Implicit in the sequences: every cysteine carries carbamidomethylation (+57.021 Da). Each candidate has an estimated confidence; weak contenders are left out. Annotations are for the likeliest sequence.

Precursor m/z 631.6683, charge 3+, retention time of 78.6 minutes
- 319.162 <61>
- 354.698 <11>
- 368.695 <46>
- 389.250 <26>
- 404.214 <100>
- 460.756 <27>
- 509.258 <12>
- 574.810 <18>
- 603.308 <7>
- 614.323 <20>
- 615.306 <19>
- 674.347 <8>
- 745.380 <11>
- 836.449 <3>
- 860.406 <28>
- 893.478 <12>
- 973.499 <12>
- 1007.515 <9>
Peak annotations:
603.308 → y6
674.347 → y7 +A
745.380 → y8 +A
860.406 → y9 +D
973.499 → y10 +L
509.258 → b4
319.162 → b5 2+ +Q
368.695 → b6 2+ +V
404.214 → b7 2+ +A
460.756 → b8 2+ +L
574.810 → b10 2+ +LD
Putative peptide: RNTHQVALLDAATSGNPK
Confidence: confident
Modified residues: none
Share of listed intensity explained: 77%
Backbone bonds with an ion: 9 of 17
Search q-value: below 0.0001
Protein match: Dihydroorotase (pyrC, Q88NW7)
Residues: 225-242
Precursor neutral mass: 1891.983 Da

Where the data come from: The sample was obtained from Pseudomonas putida KT2440. enzyme=trypsin. MS/MS acquired on LTQ Orbitrap XL.